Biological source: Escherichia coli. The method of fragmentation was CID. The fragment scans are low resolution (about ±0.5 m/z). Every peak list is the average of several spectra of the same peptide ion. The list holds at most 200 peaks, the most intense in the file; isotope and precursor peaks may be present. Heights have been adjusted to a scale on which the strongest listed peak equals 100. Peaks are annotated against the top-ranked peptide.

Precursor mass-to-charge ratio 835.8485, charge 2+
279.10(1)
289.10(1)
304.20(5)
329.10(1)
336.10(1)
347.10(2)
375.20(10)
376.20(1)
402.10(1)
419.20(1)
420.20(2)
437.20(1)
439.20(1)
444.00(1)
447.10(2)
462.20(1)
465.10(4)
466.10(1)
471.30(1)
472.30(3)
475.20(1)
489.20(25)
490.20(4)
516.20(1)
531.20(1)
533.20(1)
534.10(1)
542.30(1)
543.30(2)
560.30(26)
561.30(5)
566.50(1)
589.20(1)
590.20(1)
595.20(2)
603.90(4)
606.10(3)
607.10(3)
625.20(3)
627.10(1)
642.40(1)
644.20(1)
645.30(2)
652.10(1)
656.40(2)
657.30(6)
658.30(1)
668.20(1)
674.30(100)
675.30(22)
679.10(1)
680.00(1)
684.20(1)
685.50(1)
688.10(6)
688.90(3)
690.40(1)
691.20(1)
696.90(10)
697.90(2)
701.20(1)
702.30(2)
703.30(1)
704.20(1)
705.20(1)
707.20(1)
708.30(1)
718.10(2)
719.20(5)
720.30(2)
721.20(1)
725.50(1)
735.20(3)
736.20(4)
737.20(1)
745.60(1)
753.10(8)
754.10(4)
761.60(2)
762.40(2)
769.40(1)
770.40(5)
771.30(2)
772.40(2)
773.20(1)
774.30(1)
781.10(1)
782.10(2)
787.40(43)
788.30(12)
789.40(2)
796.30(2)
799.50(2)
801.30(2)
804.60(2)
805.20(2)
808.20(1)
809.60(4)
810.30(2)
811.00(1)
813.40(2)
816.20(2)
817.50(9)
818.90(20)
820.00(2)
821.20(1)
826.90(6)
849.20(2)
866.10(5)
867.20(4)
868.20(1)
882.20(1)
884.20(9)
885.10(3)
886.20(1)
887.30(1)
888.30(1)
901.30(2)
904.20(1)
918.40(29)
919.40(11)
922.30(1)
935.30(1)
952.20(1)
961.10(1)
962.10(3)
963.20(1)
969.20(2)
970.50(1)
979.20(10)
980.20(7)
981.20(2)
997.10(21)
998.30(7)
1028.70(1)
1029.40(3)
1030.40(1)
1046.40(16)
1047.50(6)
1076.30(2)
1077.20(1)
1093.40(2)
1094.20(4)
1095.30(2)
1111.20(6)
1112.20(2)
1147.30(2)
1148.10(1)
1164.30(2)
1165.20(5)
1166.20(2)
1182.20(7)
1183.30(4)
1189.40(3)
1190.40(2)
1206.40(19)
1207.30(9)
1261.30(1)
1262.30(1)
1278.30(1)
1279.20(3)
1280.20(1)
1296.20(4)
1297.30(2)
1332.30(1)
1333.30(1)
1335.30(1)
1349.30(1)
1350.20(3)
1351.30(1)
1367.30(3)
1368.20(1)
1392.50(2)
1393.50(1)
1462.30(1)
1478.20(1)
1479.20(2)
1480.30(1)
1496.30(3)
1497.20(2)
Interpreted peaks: y2 304.20, y3 375.20, y4 489.20, y5 560.30, y6 674.30, y7 787.40, y8 918.40, y9 1046.40, y10 1206.40, y10++ 603.90, y12++ 696.90, b4 465.10, b5 625.20, b6 753.10, b7 884.20, b8 997.10, b9 1111.20, b10 1182.20, b12 1367.30, b13 1496.30, y6-NH3 657.30, y7-NH3 770.40, y9-NH3 1029.40, y10-NH3 1189.40, b4-H2O 447.10, b6-H2O 735.20, b6-NH3 736.20, b7-H2O 866.10, b8-H2O 979.20, b9-NH3 1094.20, b10-H2O 1164.30, b10-NH3 1165.20, precursor-H2O++ 826.90, y3 13C 376.20, b4 13C 466.10, y4 13C 490.20, y5 13C 561.30, y6-NH3 13C 658.30, y6 13C 675.30, b6-NH3 13C 737.20, b6 13C 754.10, y7-NH3 13C 771.30, y7 13C 788.30, b7 13C 885.10, y8 13C 919.40, y9-NH3 13C 1030.40, y9 13C 1047.50, b9-NH3 13C 1095.30, b9 13C 1112.20, b10-NH3 13C 1166.20, b10 13C 1183.30, y10-NH3 13C 1190.40, y10 13C 1207.30, b12 13C 1368.20, b13 13C 1497.20
Putative peptide: YDGEC[Carbamidomethyl]QMINANAER - 99%
PTMs: carbamidomethylation on C5
Elemental formula: C66H103N21O26S2
Monoisotopic mass: 1669.6825 Da
Protein match: 2',3'-cyclic-nucleotide 2'-phosphodiesterase/3'-nucleotidase (cpdB, P08331)
Protein positions: 507-520
Order not shown by the fragments: Y1-D2, G3-E4